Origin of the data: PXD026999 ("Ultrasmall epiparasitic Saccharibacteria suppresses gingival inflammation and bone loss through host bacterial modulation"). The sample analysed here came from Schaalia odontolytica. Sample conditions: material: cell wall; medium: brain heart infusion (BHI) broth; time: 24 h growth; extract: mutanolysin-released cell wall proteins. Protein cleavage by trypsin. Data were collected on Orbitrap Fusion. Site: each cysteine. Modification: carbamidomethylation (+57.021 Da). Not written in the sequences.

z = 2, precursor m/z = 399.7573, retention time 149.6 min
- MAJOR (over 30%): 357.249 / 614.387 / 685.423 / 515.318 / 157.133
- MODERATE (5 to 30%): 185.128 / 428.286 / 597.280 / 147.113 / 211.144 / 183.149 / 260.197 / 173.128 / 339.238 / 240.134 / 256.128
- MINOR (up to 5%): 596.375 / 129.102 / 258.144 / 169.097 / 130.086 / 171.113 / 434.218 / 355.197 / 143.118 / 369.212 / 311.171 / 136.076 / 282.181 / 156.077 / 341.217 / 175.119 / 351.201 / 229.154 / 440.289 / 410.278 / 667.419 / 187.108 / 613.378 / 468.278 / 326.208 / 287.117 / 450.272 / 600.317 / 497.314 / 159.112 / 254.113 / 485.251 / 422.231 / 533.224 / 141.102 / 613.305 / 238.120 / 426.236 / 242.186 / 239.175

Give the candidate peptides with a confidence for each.
LAVSAPLK [0.99]

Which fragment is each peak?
[(129.10, "y1-H2O"), (130.09, "y1-NH3"), (141.10, "internal-AP-CO"), (143.12, "internal-AV-CO"), (147.11, "y1"), (157.13, "a2"), (159.11, "internal-VS-CO"), (169.10, "internal-AP"), (171.11, "internal-AV"), (183.15, "internal-PL-CO"), (185.13, "b2"), (187.11, "internal-VS"), (211.14, "internal-PL"), (238.12, "internal-SAP-H2O"), (240.13, "internal-AVS-H2O"), (242.19, "y2-H2O"), (256.13, "internal-SAP"), (258.14, "internal-AVS"), (260.20, "y2"), (282.18, "internal-APL"), (339.24, "y3-H2O"), (355.20, "internal-VSAP"), (357.25, "y3"), (369.21, "internal-SAPL"), (410.28, "y4-H2O"), (428.29, "y4"), (515.32, "y5"), (596.38, "y6-H2O"), (614.39, "y6"), (667.42, "y7-H2O"), (685.42, "y7")]

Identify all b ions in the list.
b2.

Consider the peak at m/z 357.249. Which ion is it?
The annotation at m/z 357.249 is y3, which stands for the last 3 residues (PLK), charge 1+.